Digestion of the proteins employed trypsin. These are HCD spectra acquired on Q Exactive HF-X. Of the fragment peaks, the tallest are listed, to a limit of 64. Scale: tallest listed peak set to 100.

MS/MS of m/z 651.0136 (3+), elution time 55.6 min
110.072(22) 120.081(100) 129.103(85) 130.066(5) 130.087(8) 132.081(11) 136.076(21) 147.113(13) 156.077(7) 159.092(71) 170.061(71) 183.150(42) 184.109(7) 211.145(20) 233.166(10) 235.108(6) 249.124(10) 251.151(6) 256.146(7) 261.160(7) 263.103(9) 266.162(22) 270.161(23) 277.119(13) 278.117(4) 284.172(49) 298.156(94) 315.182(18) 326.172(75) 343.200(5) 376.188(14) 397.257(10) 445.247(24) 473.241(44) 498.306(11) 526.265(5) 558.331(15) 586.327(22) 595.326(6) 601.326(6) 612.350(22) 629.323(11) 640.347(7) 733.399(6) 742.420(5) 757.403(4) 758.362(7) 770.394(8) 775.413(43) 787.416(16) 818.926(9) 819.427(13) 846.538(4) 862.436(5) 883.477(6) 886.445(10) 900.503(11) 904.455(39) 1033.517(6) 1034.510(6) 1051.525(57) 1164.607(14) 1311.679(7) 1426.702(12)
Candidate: WKPLDFLFEYNTLHK, probability 99%
Calculated monoisotopic mass: 1950.0040 Da | Mass error: +7.7 ppm | Explained intensity: 83% | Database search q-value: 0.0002 | Neutral mass: 1950.019 Da | Residues the ladder does not order: W1-K2
Annotation: 147.113 [y(1)] | 284.172 [y(2)] | 397.257 [y(3)] | 498.306 [y(4)] | 612.350 [y(5)] | 775.413 [y(6)] | 904.455 [y(7)] | 1051.525 [y(8)] | 526.265 [y(8) 2+] | 1164.607 [y(9)] | 1311.679 [y(10)] | 1426.702 [y(11)] | 770.394 [y(12) 2+] | 818.926 [y(13) 2+] | 315.182 [b(2)] | 640.347 [b(5)] | 787.416 [b(6)] | 900.503 [b(7)] | 129.103 [y(1)-H2O] | 130.087 [y(1)-NH3] | 266.162 [y(2)-H2O] | 595.326 [y(5)-NH3] | 757.403 [y(6)-H2O] | 886.445 [y(7)-H2O] | 1033.517 [y(8)-H2O] | 298.156 [b(2)-NH3] | 883.477 [b(7)-NH3] | 183.150 [PL-CO internal] | 211.145 [PL internal] | 233.166 [FL-CO internal] | 235.108 [DF-CO internal] | 249.124 [FE-CO internal] | 251.151 [LH internal] | 261.160 [FL internal] | 263.103 [DF internal] | 277.119 [FE internal] | 326.172 [PLD internal] | 376.188 [LDF internal] | 473.241 [PLDF internal] | 586.327 [PLDFL internal] | 733.399 [PLDFLF internal] | 110.072 [imm(H)] | 120.081 [imm(F)] | 136.076 [imm(Y)] | 159.092 [imm(W)] | 819.427 [y(13) 2+ iso1]